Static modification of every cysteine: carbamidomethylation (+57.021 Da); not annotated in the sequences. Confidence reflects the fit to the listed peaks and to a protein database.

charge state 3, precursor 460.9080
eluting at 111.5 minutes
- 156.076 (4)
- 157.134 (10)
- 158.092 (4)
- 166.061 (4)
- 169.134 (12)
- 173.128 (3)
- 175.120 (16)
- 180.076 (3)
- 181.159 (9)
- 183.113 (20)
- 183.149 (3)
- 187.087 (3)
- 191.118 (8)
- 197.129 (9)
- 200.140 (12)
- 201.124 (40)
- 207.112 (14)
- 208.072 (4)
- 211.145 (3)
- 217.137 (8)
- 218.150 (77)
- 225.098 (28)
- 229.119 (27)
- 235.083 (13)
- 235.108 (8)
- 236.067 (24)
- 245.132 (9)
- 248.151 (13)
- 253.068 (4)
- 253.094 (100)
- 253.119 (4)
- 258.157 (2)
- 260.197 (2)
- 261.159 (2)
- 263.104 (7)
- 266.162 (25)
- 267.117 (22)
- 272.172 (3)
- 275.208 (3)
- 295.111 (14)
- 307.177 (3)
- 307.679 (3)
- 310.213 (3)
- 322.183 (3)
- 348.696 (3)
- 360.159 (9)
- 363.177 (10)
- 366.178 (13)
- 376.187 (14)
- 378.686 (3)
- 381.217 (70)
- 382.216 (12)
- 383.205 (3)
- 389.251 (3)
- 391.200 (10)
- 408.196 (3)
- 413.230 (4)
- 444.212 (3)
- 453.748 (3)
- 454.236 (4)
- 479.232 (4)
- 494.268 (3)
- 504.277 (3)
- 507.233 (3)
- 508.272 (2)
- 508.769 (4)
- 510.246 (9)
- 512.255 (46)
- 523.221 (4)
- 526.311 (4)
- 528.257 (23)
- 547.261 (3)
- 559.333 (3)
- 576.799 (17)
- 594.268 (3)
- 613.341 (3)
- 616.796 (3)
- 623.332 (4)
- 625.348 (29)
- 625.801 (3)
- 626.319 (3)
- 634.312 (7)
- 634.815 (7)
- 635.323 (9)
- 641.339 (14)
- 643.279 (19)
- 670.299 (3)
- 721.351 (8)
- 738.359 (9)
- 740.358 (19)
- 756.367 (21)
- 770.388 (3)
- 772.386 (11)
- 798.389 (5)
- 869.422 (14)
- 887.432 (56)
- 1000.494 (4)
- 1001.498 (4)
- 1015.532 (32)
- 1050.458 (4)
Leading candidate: LDHKFDLMYAK
Confidence: moderate
Competing matches: IDHKFDLMYAK [very weak]
Measured neutral mass: 1379.702 Da
Fragment matches under the best match: 218.15 -> y2, 381.22 -> y3, 512.26 -> y4, 625.35 -> y5, 740.36 -> y6, 887.43 -> y7, 444.21 -> y7++, 1015.53 -> y8, 508.27 -> y8++, 576.80 -> y9++, 634.31 -> y10++, 229.12 -> b2, 366.18 -> b3, 494.27 -> b4, 641.34 -> b5, 756.37 -> b6, 378.69 -> b6++, 1000.49 -> b8, 200.14 -> y2-H2O, 869.42 -> y7-H2O, 625.80 -> y10-NH3++, 623.33 -> b5-H2O, 738.36 -> b6-H2O, 201.12 -> a2, 207.11 -> internal YA-CO, 217.14 -> internal LM-CO, 225.10 -> internal DH-CO, 235.11 -> internal YA, 245.13 -> internal LM, 253.09 -> internal DH, 263.10 -> internal FD, 266.16 -> internal HK, 267.12 -> internal MY-CO, 295.11 -> internal MY, 360.16 -> internal DLM, 376.19 -> internal FDL, 391.20 -> internal KFD, 408.20 -> internal LMY, 413.23 -> internal HKF, 479.23 -> internal LMYA, 523.22 -> internal DLMY, 528.26 -> internal DHKF, 634.82 -> y10++ isotope, 635.32 -> y10++ 2nd isotope, 1001.50 -> b8 isotope

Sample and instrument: Digestion was done with trypsin. These spectra were measured on Q Exactive.